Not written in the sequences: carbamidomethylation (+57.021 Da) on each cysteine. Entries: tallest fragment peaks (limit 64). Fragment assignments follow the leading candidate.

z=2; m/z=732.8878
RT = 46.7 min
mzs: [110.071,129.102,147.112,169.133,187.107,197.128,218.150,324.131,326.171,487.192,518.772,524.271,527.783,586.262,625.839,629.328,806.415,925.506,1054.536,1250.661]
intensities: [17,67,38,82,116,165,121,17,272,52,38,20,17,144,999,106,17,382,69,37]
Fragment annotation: 147.112 y1 +K; 218.150 y2 +A; 629.328 y6; 925.506 y9 +PAK; 1054.536 y10 +E; 527.783 y10²⁺; 1250.661 y12 +PV; 625.839 y12²⁺; 129.102 y1-H2O; 518.772 y10-H2O²⁺; 187.107 a2; 169.133 internal VP-CO; 197.128 internal VP; 326.171 internal PVE
Peptide call: DVPVEPAKPAQDAK [highly likely]
Calculated monoisotopic mass: 1463.7620 Da
Intensity explained: 90%
Bonds covered: 6 of 13
Species: Pseudomonas putida
Observed mass: 1463.761 Da
Residues the ladder does not order: D1-V2, P3-V4, P6-K8, P9-D12

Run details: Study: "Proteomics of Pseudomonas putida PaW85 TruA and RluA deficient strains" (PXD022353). Sampled organism(s): Pseudomonas putida KT2440. Recorded for this sample: strain: PaW85 (KT2440 isogenic); material: whole cells; genotype: wild type; medium: M9 glucose + casamino acids; time: mid-log phase. Digested with trypsin. Run on LTQ Orbitrap XL.